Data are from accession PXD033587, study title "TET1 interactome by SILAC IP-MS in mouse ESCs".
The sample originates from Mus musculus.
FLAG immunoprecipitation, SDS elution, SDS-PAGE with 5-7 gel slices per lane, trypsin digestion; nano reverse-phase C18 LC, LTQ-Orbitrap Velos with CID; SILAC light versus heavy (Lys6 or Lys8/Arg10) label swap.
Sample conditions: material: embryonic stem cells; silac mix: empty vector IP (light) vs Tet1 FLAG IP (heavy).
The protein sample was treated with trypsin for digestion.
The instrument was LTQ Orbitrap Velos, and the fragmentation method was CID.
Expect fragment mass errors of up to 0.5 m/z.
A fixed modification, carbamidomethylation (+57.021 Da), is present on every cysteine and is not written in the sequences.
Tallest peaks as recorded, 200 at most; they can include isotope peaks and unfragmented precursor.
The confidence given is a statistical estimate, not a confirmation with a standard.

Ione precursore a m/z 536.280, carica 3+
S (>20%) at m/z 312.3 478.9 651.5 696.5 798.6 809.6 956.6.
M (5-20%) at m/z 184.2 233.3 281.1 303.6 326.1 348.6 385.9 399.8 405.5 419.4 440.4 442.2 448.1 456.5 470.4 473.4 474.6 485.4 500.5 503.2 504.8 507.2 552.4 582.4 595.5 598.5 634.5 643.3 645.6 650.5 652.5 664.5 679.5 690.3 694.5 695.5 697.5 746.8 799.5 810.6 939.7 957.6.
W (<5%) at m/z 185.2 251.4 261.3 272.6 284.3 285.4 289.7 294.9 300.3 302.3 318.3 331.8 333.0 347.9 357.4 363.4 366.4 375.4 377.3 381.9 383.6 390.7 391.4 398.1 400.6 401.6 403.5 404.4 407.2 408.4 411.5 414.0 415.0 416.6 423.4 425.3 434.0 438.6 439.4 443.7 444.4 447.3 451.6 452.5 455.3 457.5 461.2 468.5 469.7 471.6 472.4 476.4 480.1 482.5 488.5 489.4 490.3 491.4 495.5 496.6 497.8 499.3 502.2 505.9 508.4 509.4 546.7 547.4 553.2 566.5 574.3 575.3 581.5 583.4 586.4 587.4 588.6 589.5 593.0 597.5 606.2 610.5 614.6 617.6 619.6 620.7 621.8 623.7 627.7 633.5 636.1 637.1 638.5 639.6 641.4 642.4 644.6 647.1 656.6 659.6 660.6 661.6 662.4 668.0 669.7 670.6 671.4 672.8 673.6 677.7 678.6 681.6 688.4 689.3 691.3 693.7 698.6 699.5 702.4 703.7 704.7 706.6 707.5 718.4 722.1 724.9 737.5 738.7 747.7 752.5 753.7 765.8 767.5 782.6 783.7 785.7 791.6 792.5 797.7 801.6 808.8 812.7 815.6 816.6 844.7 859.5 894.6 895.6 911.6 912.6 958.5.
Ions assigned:
251.4,b2
318.3,y2
366.4,b3
399.8,b6^2+
405.5,y6^2+
419.4,y3
456.5,b7^2+
478.9,y7^2+
552.4,b4
553.2,b4 iso1
582.4,y4
583.4,y4 iso1
645.6,b10^2+
651.5,b5
652.5,b5 iso1
696.5,y5
697.5,y5 iso1
798.6,b6
799.5,b6 iso1
809.6,y6
810.6,y6 iso1
911.6,b7
956.6,y7
957.6,y7 iso1
Peptide candidates:
- NK[Label:13C(6)15N(2)]DWVFINYTYK[Label:13C(6)15N(2)] (confidence 0.99)
Chemical formula: C65[13C]12H107N13[15N]4O20; Backbone bonds with an ion: 9 of 11; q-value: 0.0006; Source protein: Serine/threonine-protein kinase 38 (Stk38, Q91VJ4); Protein positions: 435-446; Neutral mass: 1605.818 Da